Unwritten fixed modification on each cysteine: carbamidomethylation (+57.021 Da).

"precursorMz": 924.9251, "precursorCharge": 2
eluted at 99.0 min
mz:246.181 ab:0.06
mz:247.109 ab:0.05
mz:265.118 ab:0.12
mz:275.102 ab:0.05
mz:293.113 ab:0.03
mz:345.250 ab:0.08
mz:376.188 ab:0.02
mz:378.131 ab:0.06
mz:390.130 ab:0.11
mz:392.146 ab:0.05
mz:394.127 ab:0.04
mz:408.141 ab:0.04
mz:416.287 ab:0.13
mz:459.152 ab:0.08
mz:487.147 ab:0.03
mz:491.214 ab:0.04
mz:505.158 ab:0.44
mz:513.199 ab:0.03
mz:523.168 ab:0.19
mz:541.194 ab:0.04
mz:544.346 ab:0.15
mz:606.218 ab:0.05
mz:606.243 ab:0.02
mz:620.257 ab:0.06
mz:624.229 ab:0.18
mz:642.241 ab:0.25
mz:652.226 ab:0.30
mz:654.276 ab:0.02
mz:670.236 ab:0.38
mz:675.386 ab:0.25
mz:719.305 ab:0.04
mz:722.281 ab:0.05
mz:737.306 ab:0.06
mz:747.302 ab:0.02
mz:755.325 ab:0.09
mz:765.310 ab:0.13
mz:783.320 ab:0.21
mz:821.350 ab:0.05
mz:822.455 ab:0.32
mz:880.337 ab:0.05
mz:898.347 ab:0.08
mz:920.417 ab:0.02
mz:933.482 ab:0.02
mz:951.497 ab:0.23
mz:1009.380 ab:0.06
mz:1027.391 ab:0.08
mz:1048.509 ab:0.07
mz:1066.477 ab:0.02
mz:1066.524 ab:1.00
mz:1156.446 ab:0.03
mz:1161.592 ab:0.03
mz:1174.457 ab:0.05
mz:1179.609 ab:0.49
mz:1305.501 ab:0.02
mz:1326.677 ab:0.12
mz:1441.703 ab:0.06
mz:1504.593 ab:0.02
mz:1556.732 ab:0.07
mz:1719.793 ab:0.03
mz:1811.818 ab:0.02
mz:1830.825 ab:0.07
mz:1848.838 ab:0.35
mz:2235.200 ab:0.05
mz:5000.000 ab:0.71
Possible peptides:
* EYDDFIDEFMQAVVK | very strong
Monoisotopic mass: 1847.8288 Da
Precursor mass error: +3.7 ppm
Share of listed intensity explained: 80%
Bond coverage: 13 of 14
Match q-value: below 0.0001
Residues whose order the peaks leave open: V14-K15
Fragment matches:
mz:246.181 ab:0.06 = y2
mz:247.109 ab:0.05 = ?
mz:265.118 ab:0.12 = a2
mz:275.102 ab:0.05 = b2-H2O
mz:293.113 ab:0.03 = b2
mz:345.250 ab:0.08 = y3
mz:376.188 ab:0.02 = int DFI
mz:378.131 ab:0.06 = int DDF
mz:390.130 ab:0.11 = b3-H2O
mz:392.146 ab:0.05 = int DEF
mz:394.127 ab:0.04 = int YDD
mz:408.141 ab:0.04 = b3
mz:416.287 ab:0.13 = y4
mz:459.152 ab:0.08 = ?
mz:487.147 ab:0.03 = ?
mz:491.214 ab:0.04 = int DDFI
mz:505.158 ab:0.44 = b4-H2O
mz:513.199 ab:0.03 = ?
mz:523.168 ab:0.19 = b4
mz:541.194 ab:0.04 = int YDDF
mz:544.346 ab:0.15 = y5
mz:606.218 ab:0.05 = ?
mz:606.243 ab:0.02 = ?
mz:620.257 ab:0.06 = ?
mz:624.229 ab:0.18 = ?
mz:642.241 ab:0.25 = a5
mz:652.226 ab:0.30 = b5-H2O
mz:654.276 ab:0.02 = ?
mz:670.236 ab:0.38 = b5
mz:675.386 ab:0.25 = y6
mz:719.305 ab:0.04 = ?
mz:722.281 ab:0.05 = ?
mz:737.306 ab:0.06 = ?
mz:747.302 ab:0.02 = ?
mz:755.325 ab:0.09 = a6
mz:765.310 ab:0.13 = b6-H2O
mz:783.320 ab:0.21 = b6
mz:821.350 ab:0.05 = ?
mz:822.455 ab:0.32 = y7
mz:880.337 ab:0.05 = b7-H2O
mz:898.347 ab:0.08 = b7
mz:920.417 ab:0.02 = ?
mz:933.482 ab:0.02 = y8-H2O
mz:951.497 ab:0.23 = y8
mz:1009.380 ab:0.06 = b8-H2O
mz:1027.391 ab:0.08 = b8
mz:1048.509 ab:0.07 = y9-H2O
mz:1066.477 ab:0.02 = ?
mz:1066.524 ab:1.00 = y9
mz:1156.446 ab:0.03 = b9-H2O
mz:1161.592 ab:0.03 = y10-H2O
mz:1174.457 ab:0.05 = b9
mz:1179.609 ab:0.49 = y10
mz:1305.501 ab:0.02 = b10
mz:1326.677 ab:0.12 = y11
mz:1441.703 ab:0.06 = y12
mz:1504.593 ab:0.02 = b12
mz:1556.732 ab:0.07 = y13
mz:1719.793 ab:0.03 = y14
mz:1811.818 ab:0.02 = ?
mz:1830.825 ab:0.07 = ?
mz:1848.838 ab:0.35 = precursor
mz:2235.200 ab:0.05 = ?
mz:5000.000 ab:0.71 = ?

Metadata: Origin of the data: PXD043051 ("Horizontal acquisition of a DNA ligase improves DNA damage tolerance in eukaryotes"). Sampled organism(s): Adineta vaga. The sample: material: whole animal soluble protein extract. Proteins were subjected to digestion with trypsin. Recorded on timsTOF Pro.